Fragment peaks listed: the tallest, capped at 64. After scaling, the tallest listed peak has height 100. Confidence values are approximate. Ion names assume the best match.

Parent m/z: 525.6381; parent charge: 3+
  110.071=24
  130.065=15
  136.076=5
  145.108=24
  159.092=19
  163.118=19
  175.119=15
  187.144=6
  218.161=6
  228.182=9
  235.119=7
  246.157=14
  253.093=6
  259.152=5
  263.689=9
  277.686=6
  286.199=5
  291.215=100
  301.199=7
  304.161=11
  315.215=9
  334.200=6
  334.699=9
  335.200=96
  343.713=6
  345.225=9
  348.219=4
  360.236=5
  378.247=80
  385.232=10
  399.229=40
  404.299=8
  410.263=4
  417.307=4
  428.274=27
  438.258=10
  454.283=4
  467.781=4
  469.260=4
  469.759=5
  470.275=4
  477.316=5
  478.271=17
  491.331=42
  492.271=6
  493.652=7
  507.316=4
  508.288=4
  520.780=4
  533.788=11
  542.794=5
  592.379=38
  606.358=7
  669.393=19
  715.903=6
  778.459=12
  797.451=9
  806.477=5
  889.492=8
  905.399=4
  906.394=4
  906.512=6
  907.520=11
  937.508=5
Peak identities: imm(H) = 110.07, tag ion = 145.11, imm(W) = 159.09, int(HD) = 253.09, b2^2 = 277.69, y1 = 291.22, b3^2 = 335.20, y2-18 = 360.24, y2 = 378.25, b4^2 = 399.23, b1 = 417.31, y3 = 491.33, b5^2 = 492.27, b6-18^2 = 533.79, b6^2 = 542.79, y4 = 592.38, b3 = 669.39, y5 = 778.46, b4 = 797.45, y6-17 = 889.49, y6 = 906.51
Candidate peptides: {"[iTRAQ4plex]-K[iTRAQ4plex]HDQWTISK[iTRAQ4plex]": "99%"}
PTMs: an iTRAQ 4-plex tag on the N-terminus, an iTRAQ 4-plex tag on K1 and an iTRAQ 4-plex tag on K9; Formula: C63[13C]9H115N18[15N]3O18; Calculated mass: 1573.8942 Da; Precursor mass error: -1.1 ppm; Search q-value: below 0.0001

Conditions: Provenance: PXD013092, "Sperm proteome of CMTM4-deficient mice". In terms of species, the sample is from Mus musculus. Enzyme: trypsin. The spectra were recorded on Q Exactive.